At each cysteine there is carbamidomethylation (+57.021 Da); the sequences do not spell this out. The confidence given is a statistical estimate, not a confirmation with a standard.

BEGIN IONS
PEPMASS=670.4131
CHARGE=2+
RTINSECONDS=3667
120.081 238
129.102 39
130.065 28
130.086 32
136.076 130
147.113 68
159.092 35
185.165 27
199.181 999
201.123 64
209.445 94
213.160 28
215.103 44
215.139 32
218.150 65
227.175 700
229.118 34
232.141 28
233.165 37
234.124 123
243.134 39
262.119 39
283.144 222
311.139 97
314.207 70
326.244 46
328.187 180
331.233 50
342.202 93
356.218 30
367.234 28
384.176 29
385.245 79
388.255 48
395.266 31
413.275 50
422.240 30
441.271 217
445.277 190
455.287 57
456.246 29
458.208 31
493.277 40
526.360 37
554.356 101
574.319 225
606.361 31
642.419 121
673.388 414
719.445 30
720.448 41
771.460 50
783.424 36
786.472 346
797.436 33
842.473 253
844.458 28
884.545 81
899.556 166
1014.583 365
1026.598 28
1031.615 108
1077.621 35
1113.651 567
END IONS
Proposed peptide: LIVDLIVEGGLAK (99%)
Chemical formula: C62H110N14O18
Calculated mass: 1338.8123 Da
Precursor mass error: -0.5 ppm
Backbone bonds with an ion: 11 of 12
Protein match: Ketol-acid reductoisomerase (NADP(+)) (ilvC, P29107)
Protein positions: 234-246
Organism: Synechocystis sp.
Ion assignments:
y1-H2O+	129.102
y1-NH3+	130.086
y1+	147.113
int IV-CO	185.165
a2+	199.181
y2-NH3+	201.123
int IV	213.160
int VD	215.103
y2+	218.150
b2+	227.175
int DL	229.118
y3-NH3+	314.207
b3+	326.244
int IVD	328.187
y3+	331.233
int DLI	342.202
y4+	388.255
a4+	413.275
b4+	441.271
y5+	445.277
int LIVE	455.287
a5+	526.360
b5+	554.356
y6+	574.319
y7+	673.388
y8+	786.472
y9+	899.556
y10+	1014.583
y11+	1113.651
Apparently also in the isolation window: NFDQLLLAFQK, 2+, precursor 668.87. Ions: b2+ 262.119, y3+ 422.240, y4+ 493.277, y5+ 606.361, y6+ 719.445, b7+ 844.458

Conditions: Organism(s): Synechocystis sp. PCC 6803 substr. GT-I. Recorded for this sample: strain: PCC 6803 substrain GT-I; material: cells; medium: BG-11; setting: turbidostat photobioreactor, artificial day-night light regime, 7% CO2. The sample was digested using trypsin. Recorded with HCD fragmentation (instrument: Q Exactive HF).